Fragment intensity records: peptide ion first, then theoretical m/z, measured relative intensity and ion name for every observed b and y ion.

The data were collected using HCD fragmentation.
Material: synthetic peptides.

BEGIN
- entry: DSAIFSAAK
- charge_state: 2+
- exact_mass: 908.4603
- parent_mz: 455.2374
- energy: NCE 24
# m/z|rel. int.|label
147.1128|163|y1
203.0663|292|b2
218.1499|55|y2
274.1034|236|b3
289.1870|41|y3
318.6894|47|y6²⁺
376.2191|180|y4
387.1874|77|b4
523.2875|999|y5
636.3715|649|y6
707.4086|585|y7
END

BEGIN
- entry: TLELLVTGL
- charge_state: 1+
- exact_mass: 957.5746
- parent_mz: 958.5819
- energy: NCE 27
# m/z|rel. int.|label
215.1390|182|b2
290.1711|134|y3
344.1816|524|b3
389.2395|63|y4
457.2657|999|b4
502.3235|75|y5
570.3497|808|b5
669.4182|430|b6
770.4658|184|b7
827.4873|42|b8
END

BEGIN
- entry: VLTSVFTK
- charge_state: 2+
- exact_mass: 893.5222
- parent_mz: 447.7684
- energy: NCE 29
# m/z|rel. int.|label
147.1128|112|y1
213.1598|268|b2
248.1605|184|y2
314.2074|22|b3
395.2289|307|y3
401.2395|9|b4
494.2973|79|y4
581.3293|179|y5
682.3770|999|y6
795.4611|288|y7
END

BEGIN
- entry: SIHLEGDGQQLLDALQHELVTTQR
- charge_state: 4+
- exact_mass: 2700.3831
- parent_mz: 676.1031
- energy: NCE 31
# m/z|rel. int.|label
175.1190|81|y1
201.1234|54|b2
253.1401|7|y4²⁺
290.6581|3|b5²⁺
302.6743|5|y5²⁺
303.1775|44|y2
338.1823|245|b3
376.6823|32|b7²⁺
404.2252|102|y3
405.1931|112|b8²⁺
451.2664|150|b4
469.2223|330|b9²⁺
492.2671|232|y8²⁺
505.2729|350|y4
508.6107|9|y13³⁺
533.2516|260|b10²⁺
556.2964|67|y9²⁺
580.3090|222|b5
589.7936|83|b11²⁺
604.3413|243|y5
612.8384|138|y10²⁺
619.3148|12|b17³⁺
637.3304|81|b6
646.3357|7|b12²⁺
648.3569|403|y11²⁺
662.3290|7|b18³⁺
703.8492|5|b13²⁺
705.8704|794|y12²⁺
717.4254|214|y6
739.3677|7|b14²⁺
752.3574|242|b7
762.4125|999|y13²⁺
809.3788|166|b8
818.9545|454|y14²⁺
846.4680|224|y7
882.9838|99|y15²⁺
928.4685|5|b17²⁺
937.4374|233|b9
983.5269|285|y8
992.9898|17|b18²⁺
1065.4960|193|b10
1111.5854|100|y9
1178.5801|34|b11
1224.6696|25|y10
1295.7067|11|y11
1410.7335|15|y12
1523.8176|5|y13
END

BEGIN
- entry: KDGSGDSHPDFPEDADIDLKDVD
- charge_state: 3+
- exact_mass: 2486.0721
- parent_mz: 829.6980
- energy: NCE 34
# m/z|rel. int.|label
134.0448|52|y1
233.1132|54|y2
244.1292|389|b2
301.1506|30|b3
392.6646|191|b8²⁺
476.2351|500|y4
498.7045|791|b10²⁺
560.2311|304|b6
572.2387|172|b11²⁺
589.3192|260|y5
620.7651|48|b12²⁺
647.2631|151|b7
672.8119|38|y12²⁺
685.2864|157|b13²⁺
704.3461|133|y6
742.7999|246|b14²⁺
746.3461|64|y13²⁺
778.3184|122|b15²⁺
784.3220|999|b8
817.4302|62|y7
835.8319|466|b16²⁺
932.4571|51|y8
949.8874|223|b18²⁺
996.4017|190|b10
1003.4942|65|y9
1006.4294|97|b19²⁺
1143.4701|261|b11
1344.6166|44|y12
END

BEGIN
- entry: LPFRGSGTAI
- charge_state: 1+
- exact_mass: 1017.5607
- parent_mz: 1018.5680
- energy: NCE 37
# m/z|rel. int.|label
211.1441|143|b2
358.2125|39|b3
514.3137|189|b4
661.3628|65|y7
887.4734|119|b9
905.4839|999|y9
END

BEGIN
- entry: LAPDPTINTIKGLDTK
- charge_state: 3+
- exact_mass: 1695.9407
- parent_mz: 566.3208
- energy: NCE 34
# m/z|rel. int.|label
147.1128|169|y1
185.1284|187|b2
248.1605|565|y2
282.1812|10|b3
438.2635|15|y8²⁺
476.2715|27|y4
495.2849|29|y9²⁺
533.2930|185|y5
551.8270|77|y10²⁺
602.3508|108|y11²⁺
650.8772|999|y12²⁺
661.3879|177|y6
708.3907|157|y13²⁺
708.3926|157|b7
756.9171|86|y14²⁺
774.4720|71|y7
875.5197|80|y8
989.5626|197|y9
1036.5674|28|b10
1102.6466|86|y10
1203.6943|36|y11
1300.7471|39|y12
END

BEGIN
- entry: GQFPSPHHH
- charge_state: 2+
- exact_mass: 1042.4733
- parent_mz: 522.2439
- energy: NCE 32
# m/z|rel. int.|label
156.0768|162|y1
186.0873|999|b2
264.1273|40|y4²⁺
293.1357|156|y2
307.6433|28|y5²⁺
333.1557|117|b3
356.1697|255|y6²⁺
429.7039|161|y7²⁺
430.1946|124|y3
527.2473|349|y4
614.2794|132|y5
711.3322|779|y6
751.3522|14|b7
858.4006|208|y7
888.4111|14|b8
END

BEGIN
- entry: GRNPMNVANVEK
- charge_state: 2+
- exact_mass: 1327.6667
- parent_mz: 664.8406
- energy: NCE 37
# m/z|rel. int.|label
147.1128|437|y1
214.1299|80|b2
276.1554|326|y2
328.1728|209|b3
335.6581|100|b6²⁺
375.2238|135|y3
385.1923|195|b7²⁺
420.7109|102|b8²⁺
477.7323|53|b9²⁺
489.2667|94|y4
501.2579|24|y9²⁺
527.2665|96|b10²⁺
556.2661|163|b5
560.3038|79|y5
659.3723|24|y6
670.3090|526|b6
769.3774|350|b7
773.4152|46|y7
840.4145|506|b8
904.4557|22|y8
954.4574|999|b9
1001.5084|50|y9
1053.5259|148|b10
1115.5514|30|y10
1182.5684|201|b11
END

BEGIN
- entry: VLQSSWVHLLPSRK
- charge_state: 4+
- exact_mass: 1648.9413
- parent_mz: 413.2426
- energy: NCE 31
# m/z|rel. int.|label
147.1128|76|y1
213.1598|166|b2
244.1530|111|y4²⁺
300.6950|26|y5²⁺
357.2371|16|y6²⁺
390.2459|61|y3
408.2400|25|y10³⁺
425.7665|401|y7²⁺
475.3007|243|y8²⁺
487.2987|999|y4
568.3404|165|y9²⁺
600.3828|410|y5
611.8564|158|y10²⁺
655.3724|267|y11²⁺
713.4669|332|y6
719.4017|50|y12²⁺
850.5258|185|y7
949.5942|24|y8
END

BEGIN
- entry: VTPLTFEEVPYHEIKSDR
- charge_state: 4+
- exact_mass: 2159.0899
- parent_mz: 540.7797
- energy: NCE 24
# m/z|rel. int.|label
169.0958|5|y4³⁺
175.1190|20|y1
201.1234|237|b2
309.6821|9|y5²⁺
377.1779|6|y3
382.1964|130|y9³⁺
411.2602|8|b4
415.2192|29|y10³⁺
442.7329|14|y7²⁺
458.2334|14|y11³⁺
505.2729|9|y4
512.3079|6|b5
524.2645|27|y8²⁺
550.2704|13|y13³⁺
572.7909|532|y9²⁺
583.9529|31|y14³⁺
618.3569|12|y5
621.6476|10|y15³⁺
622.3251|76|y10²⁺
653.9985|999|y16³⁺
659.3763|12|b6
686.8464|60|y11²⁺
687.6811|65|y17³⁺
751.3677|43|y12²⁺
788.4189|11|b7
824.9019|33|y13²⁺
875.4258|99|y14²⁺
917.4615|32|b8
931.9678|13|y15²⁺
1144.5746|6|y9
END